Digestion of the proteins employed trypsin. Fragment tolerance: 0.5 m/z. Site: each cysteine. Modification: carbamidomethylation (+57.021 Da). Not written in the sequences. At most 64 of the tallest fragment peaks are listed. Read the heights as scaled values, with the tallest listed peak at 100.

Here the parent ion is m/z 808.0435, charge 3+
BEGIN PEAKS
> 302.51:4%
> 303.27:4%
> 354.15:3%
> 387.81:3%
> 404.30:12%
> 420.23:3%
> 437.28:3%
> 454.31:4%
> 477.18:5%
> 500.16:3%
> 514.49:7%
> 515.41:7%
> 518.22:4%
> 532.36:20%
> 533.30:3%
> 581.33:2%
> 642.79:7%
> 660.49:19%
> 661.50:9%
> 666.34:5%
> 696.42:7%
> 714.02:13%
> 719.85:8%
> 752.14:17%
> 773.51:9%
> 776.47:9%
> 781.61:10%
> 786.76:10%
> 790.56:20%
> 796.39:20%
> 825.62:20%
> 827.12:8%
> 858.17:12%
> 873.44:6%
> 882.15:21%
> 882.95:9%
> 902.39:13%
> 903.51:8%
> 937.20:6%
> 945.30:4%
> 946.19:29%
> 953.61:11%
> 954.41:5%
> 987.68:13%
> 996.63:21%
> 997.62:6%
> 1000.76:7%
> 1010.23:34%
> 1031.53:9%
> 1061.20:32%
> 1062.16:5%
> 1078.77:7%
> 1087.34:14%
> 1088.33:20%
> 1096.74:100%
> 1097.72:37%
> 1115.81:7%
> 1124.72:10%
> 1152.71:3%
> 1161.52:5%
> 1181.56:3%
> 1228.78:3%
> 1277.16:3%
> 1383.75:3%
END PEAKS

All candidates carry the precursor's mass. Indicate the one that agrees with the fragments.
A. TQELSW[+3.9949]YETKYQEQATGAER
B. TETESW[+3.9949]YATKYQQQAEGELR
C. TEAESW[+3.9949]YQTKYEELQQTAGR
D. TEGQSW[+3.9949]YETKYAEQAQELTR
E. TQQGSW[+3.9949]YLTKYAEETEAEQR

The answer is C, TEAESW[+3.9949]YQTKYEELQQTAGR.

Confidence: probable
Fragment assignments:
404.30 → y4
518.22 → b5
532.36 → y5
533.30 → y5 iso1
660.49 → y6
661.50 → y6 iso1
696.42 → b11++
752.14 → b12-H2O++
773.51 → y7
776.47 → y13++
825.62 → b13++
858.17 → y14++
882.15 → b14++
902.39 → y8
903.51 → y8 iso1
946.19 → b15++
987.68 → y16-H2O++
996.63 → y16++
1010.23 → b16++
1031.53 → y9
1061.20 → y17++
1096.74 → y18++
1124.72 → b19++